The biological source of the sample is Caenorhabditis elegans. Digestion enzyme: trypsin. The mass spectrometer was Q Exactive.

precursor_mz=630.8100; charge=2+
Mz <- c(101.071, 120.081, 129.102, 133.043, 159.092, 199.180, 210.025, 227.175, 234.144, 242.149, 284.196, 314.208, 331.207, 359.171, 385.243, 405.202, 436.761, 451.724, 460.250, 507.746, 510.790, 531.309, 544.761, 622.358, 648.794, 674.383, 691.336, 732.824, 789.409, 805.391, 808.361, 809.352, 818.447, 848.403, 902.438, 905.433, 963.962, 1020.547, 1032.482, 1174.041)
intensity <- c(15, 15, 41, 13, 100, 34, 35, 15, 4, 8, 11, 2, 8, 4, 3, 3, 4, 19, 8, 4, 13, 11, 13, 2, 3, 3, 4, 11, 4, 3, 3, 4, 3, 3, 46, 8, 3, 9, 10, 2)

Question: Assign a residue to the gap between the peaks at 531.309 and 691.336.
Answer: Peak-to-peak difference 160.027; matches cysteine (C) with carbamidomethylation, residue mass 160.031.

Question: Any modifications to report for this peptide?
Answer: Yep: carbamidomethylation on C6.

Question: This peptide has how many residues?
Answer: Peptide length = 11 residues.

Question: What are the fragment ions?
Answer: 129.102 y1-18 | 133.043 imm C(cam) | 159.092 imm W | 234.144 y2 | 359.171 b3 | 451.724 y8^2 | 531.309 y5 | 544.761 y9^2 | 691.336 y6 | 805.391 y7 | 902.438 y8

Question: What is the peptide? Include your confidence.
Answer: TAWPNC[+57.0215]PSISK, 90%

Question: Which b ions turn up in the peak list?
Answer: b3.

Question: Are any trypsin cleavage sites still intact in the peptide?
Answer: No site was missed.